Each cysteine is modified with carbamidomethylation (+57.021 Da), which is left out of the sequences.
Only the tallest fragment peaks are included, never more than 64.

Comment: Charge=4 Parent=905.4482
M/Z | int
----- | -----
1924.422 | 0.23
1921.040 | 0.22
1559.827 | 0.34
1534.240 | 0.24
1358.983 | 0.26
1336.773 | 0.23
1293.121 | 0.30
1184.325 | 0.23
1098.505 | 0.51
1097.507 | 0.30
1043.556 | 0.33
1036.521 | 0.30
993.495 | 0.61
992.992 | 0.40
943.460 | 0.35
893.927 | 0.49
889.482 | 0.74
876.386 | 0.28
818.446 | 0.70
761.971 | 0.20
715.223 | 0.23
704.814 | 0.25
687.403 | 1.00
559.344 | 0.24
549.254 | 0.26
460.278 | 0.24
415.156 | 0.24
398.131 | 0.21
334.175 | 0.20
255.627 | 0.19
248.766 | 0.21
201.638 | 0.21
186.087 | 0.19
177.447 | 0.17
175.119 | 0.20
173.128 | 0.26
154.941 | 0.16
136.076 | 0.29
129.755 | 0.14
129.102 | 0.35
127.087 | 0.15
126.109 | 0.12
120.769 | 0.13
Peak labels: 129.102 y1-H2O; 415.156 int ANND; 460.278 y4; 559.344 y5; 687.403 y7; 818.446 y8; 876.386 b7; 889.482 y9; 893.927 b16^2; 943.460 b17^2; 992.992 b18^2; 993.495 b18^2 13C; 1036.521 y10; 1043.556 y11-CH4SO
Candidates:
1. DKM[Oxidation]DAWLSGPNANKIEVVIANNDAM[Oxidation]AMGAVEALK [90%]
Formula: C154H252N42O52S3
Calculated mass: 3617.7528 Da
Precursor mass error: +3.0 ppm
Intensity explained: 49%
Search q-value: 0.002
Measured neutral mass: 3617.764 Da
Order taken from the database: D1-L7, S8-E16, I19-A24, G28-A29, E31-K34

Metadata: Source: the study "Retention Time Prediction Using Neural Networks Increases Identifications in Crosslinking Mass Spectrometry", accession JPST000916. This sample is of Escherichia coli origin. Recorded for this sample: material: Fanconi anaemia monoubiquitin ligase complex; extract: SCX fractionation; fraction: SCX 16. Enzymatic digestion was performed using trypsin. Instrument for these spectra: Q Exactive.